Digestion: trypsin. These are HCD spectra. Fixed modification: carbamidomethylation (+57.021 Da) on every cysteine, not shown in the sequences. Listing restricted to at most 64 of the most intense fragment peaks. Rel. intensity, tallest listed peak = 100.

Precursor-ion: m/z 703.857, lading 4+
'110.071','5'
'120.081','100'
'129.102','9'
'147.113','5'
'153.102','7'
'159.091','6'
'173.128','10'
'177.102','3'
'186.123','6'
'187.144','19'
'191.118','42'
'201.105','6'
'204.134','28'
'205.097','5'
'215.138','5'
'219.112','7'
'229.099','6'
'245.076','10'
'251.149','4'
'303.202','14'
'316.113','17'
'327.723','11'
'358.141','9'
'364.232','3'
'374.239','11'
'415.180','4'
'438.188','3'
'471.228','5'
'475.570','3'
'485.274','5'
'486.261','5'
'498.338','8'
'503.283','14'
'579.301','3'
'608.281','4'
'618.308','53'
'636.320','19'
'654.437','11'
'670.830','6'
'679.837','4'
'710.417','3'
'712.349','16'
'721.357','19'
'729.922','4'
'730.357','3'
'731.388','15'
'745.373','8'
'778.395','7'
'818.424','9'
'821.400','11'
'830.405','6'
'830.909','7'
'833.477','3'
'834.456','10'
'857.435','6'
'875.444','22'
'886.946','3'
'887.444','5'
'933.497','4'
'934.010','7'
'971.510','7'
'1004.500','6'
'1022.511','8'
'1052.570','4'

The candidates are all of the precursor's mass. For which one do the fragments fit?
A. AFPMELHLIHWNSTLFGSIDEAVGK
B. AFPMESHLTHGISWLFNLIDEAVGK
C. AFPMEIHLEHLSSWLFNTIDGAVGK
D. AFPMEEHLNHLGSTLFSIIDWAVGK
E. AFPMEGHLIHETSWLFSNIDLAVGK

A. In terms of matched b and y ions, the counts are 12 for A, 8 for B, 5 for C, 5 for D and 5 for E.

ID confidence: near certain, 99%
Annotated peaks:
110.071	imm(H)
120.081	imm(F)
129.102	y1-H2O
147.113	y1
159.091	imm(W)
177.102	internal FG-CO
186.123	y2-H2O
187.144	internal TL-CO
191.118	a2
201.105	b2-H2O
204.134	y2
205.097	internal FG
215.138	internal TL
219.112	b2
229.099	internal PM
245.076	internal DE
251.149	internal LH
303.202	y3
316.113	internal DEA
358.141	internal PME
364.232	internal LHL
374.239	y4
415.180	internal DEAV
438.188	internal HWN
471.228	internal PMEL
485.274	y5-H2O
503.283	y5
608.281	internal PMELH
618.308	y6
731.388	y7
745.373	b12++
818.424	y8
830.405	b14-H2O++
830.909	b14-H2O++ M+1
857.435	y9-H2O
875.444	y9
886.946	b15-H2O++
887.444	b15-NH3++
1004.500	y10-H2O
1022.511	y10